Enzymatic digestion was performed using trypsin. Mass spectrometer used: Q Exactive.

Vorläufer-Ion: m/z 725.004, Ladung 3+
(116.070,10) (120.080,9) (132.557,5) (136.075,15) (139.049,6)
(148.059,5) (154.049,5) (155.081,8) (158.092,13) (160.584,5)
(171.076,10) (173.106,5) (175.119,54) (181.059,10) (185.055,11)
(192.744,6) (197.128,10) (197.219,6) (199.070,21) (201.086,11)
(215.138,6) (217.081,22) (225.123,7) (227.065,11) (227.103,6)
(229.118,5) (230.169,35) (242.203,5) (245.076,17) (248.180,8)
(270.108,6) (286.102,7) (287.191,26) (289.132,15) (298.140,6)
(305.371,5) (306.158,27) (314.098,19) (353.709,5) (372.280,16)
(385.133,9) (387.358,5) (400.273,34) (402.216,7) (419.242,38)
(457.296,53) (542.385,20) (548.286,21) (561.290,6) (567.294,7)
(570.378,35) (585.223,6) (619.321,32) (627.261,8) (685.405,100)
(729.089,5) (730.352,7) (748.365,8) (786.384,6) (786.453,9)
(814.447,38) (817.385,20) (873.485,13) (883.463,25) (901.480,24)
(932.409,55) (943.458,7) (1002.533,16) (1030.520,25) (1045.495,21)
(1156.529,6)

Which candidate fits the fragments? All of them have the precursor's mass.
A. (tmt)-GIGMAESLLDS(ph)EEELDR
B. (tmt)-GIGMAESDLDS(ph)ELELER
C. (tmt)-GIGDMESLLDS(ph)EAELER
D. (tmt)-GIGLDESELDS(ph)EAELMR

Result: D, (tmt)-GIGLDESELDS(ph)EAELMR. Number of matched b and y ions: 4 for A, 4 for B, 4 for C and 14 for D.

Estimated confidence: confident
Marked peaks:
mz,ion
158.092,y1-NH3
175.119,y1
199.070,int. ES-H2O
201.086,int. EA
217.081,int. ES
227.065,int. DE-H2O
229.118,int. LD
230.169,tag ion
245.076,int. DE
287.191,b1
289.132,y2-NH3
306.158,y2
372.280,a2
400.273,b2
402.216,y3-NH3
419.242,y3
457.296,b3
542.385,a4
548.286,y4
570.378,b4
619.321,y5
685.405,b5
730.352,y6-H2O
748.365,y6
786.453,a6
814.447,b6
817.385,y7-H3PO4
873.485,a7
883.463,b7-H2O
901.480,b7
932.409,y8-H3PO4
1002.533,a8
1030.520,b8
1045.495,y9-H3PO4